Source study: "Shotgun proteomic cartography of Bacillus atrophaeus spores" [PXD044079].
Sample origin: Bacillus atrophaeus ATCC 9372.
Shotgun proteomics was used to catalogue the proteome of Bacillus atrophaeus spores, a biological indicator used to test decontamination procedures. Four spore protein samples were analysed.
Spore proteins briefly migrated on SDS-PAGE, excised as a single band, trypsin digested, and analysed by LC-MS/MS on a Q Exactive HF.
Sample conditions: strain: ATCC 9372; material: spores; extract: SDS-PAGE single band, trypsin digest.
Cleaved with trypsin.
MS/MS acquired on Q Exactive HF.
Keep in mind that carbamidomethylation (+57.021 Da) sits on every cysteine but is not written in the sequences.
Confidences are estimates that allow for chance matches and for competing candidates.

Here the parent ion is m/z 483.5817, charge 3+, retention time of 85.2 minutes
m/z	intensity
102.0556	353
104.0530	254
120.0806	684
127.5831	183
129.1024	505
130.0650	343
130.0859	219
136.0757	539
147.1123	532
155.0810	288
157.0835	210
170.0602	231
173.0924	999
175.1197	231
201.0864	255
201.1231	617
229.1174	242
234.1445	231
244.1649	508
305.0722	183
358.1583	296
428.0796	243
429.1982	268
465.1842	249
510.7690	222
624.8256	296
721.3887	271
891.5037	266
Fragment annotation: 102.0556 = imm. E; 104.0530 = imm. M; 129.1024 = y1-H2O; 130.0859 = y1-NH3; 147.1123 = y1; 173.0924 = a2; 201.0864 = b2; 234.1445 = y2; 358.1583 = internal EDL; 429.1982 = b4; 510.7690 = y9++; 624.8256 = y11++; 721.3887 = y6; 891.5037 = y8
Matches:
  AEDLEAVKDMISK	secure, 99%
Formula: C61H105N15O23S
Intensity explained: 51%
Backbone bonds with an ion: 6 of 12
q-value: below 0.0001
Source protein: 3-dehydroquinate dehydratase (aroD, A0ABM5LYJ9)
Residues: 55-67
Order taken from the database: A1-E2, D3-L4, A6-V7, K8-I11